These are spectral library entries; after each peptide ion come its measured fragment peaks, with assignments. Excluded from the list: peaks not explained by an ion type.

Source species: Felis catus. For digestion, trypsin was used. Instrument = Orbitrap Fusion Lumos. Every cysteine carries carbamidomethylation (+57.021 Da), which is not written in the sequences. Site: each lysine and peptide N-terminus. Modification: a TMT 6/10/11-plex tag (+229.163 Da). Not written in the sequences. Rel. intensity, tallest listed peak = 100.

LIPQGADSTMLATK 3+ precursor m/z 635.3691
BEGIN PEAKS
picco 104.053: 10 [M immonium]
picco 230.169: 69 [tag ion]
picco 343.252: 11 [b1]
picco 376.275: 100 [y1]
picco 456.337: 24 [b2]
picco 477.321: 23 [y2]
picco 548.360: 20 [y3]
picco 681.443: 12 [b4]
picco 738.468: 17 [b5]
picco 1094.602: 11 [b9-H2O]
END PEAKS
ID confidence: 99%

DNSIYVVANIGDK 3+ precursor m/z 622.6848
BEGIN PEAKS
picco 136.075: 42 [Y immonium]
picco 158.092: 5 [int. AN-CO]
picco 171.112: 5 [int. VA]
picco 186.087: 6 [int. AN]
picco 230.169: 39 [tag ion]
picco 263.138: 6 [int. YV]
picco 285.156: 5 [int. VAN]
picco 376.275: 61 [y1]
picco 459.238: 5 [b2]
picco 491.301: 15 [y2]
picco 546.270: 21 [b3]
picco 548.322: 86 [y3]
picco 631.358: 9 [a4]
picco 659.354: 56 [b4]
picco 661.406: 13 [y4]
picco 758.421: 7 [y5-NH3]
picco 775.448: 19 [y5]
picco 794.422: 8 [a5]
picco 822.417: 100 [b5]
picco 829.459: 10 [y6-NH3]
picco 846.486: 15 [y6]
picco 921.484: 77 [b6]
picco 928.527: 5 [y7-NH3]
picco 1020.555: 13 [b7]
picco 1091.589: 7 [b8]
END PEAKS
ID confidence: 99%

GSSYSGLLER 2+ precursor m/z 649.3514
BEGIN PEAKS
picco 136.075: 24 [Y immonium]
picco 158.091: 22 [y1-NH3]
picco 175.118: 81 [y1]
picco 230.169: 100 [tag ion]
picco 287.191: 16 [b1]
picco 461.255: 11 [b3]
picco 624.314: 14 [b4]
picco 640.342: 39 [precursor-H2O++]
picco 674.378: 12 [y6]
picco 711.351: 22 [b5]
picco 750.357: 16 [b6-H2O]
picco 768.368: 78 [b6]
picco 837.448: 13 [y7]
picco 853.457: 17 [a7]
picco 881.451: 62 [b7]
picco 994.530: 25 [b8]
picco 1011.508: 22 [y9]
picco 1123.567: 26 [b9]
END PEAKS
ID confidence: 99%

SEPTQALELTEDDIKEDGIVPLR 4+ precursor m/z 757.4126
BEGIN PEAKS
picco 101.070: 12 [Q immonium]
picco 175.118: 16 [y1]
picco 230.169: 35 [tag ion]
picco 368.228: 21 [y3-NH3]
picco 385.254: 22 [y3]
picco 446.243: 63 [b2]
picco 484.323: 17 [y4]
picco 626.332: 34 [b4-H2O]
picco 628.382: 20 [y9++]
picco 644.344: 24 [b4]
picco 654.427: 65 [y6]
picco 684.922: 33 [y10++]
picco 685.423: 37 [y10++ iso1]
picco 742.436: 28 [y11++]
picco 744.408: 24 [a5]
picco 772.402: 46 [b5]
picco 799.947: 30 [y12++]
picco 843.438: 100 [b6]
picco 864.469: 31 [y13++]
picco 864.971: 51 [y13++ iso1]
picco 898.497: 12 [y8]
picco 914.994: 72 [y14++]
picco 915.494: 97 [y14++ iso1]
picco 956.519: 16 [b7]
picco 963.029: 12 [y15-NH3++]
picco 971.536: 34 [y15++]
picco 972.036: 70 [y15++ iso1]
picco 1027.552: 17 [y16-NH3++]
picco 1036.056: 26 [y16++]
picco 1036.556: 61 [y16++ iso1]
picco 1085.563: 30 [b8]
picco 1092.606: 11 [y17++]
picco 1093.101: 21 [y17++ iso1]
END PEAKS
ID confidence: 99%

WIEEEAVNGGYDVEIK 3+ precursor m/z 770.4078
BEGIN PEAKS
picco 102.054: 13 [E immonium]
picco 136.075: 22 [Y immonium]
picco 230.169: 100 [tag ion]
picco 376.274: 92 [y1]
picco 416.249: 10 [b1]
picco 489.358: 43 [y2]
picco 618.399: 36 [y3]
picco 658.372: 13 [b3]
picco 717.468: 18 [y4]
picco 787.418: 14 [b4]
picco 832.494: 15 [y5]
picco 916.460: 31 [b5]
picco 987.492: 38 [b6]
picco 1086.566: 17 [b7]
picco 1087.565: 21 [b7 iso1]
END PEAKS
ID confidence: 99%

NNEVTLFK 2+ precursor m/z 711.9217
BEGIN PEAKS
picco 230.169: 100 [tag ion]
picco 316.217: 12 [a1]
picco 344.212: 28 [b1]
picco 376.275: 49 [y1]
picco 430.260: 9 [a2]
picco 458.255: 19 [b2]
picco 523.343: 39 [y2]
picco 559.302: 14 [a3]
picco 587.298: 69 [b3]
picco 636.426: 30 [y3]
picco 658.367: 11 [a4]
picco 686.365: 42 [b4]
picco 702.914: 21 [precursor-H2O++]
picco 703.407: 82 [precursor-NH3++]
picco 737.474: 58 [y4]
picco 769.401: 8 [b5-H2O]
picco 787.412: 43 [b5]
picco 836.541: 31 [y5]
picco 882.486: 10 [b6-H2O]
picco 900.496: 40 [b6]
picco 947.573: 6 [y6-H2O]
picco 965.585: 12 [y6]
picco 1047.564: 22 [b7]
picco 1079.626: 24 [y7]
END PEAKS
ID confidence: 99%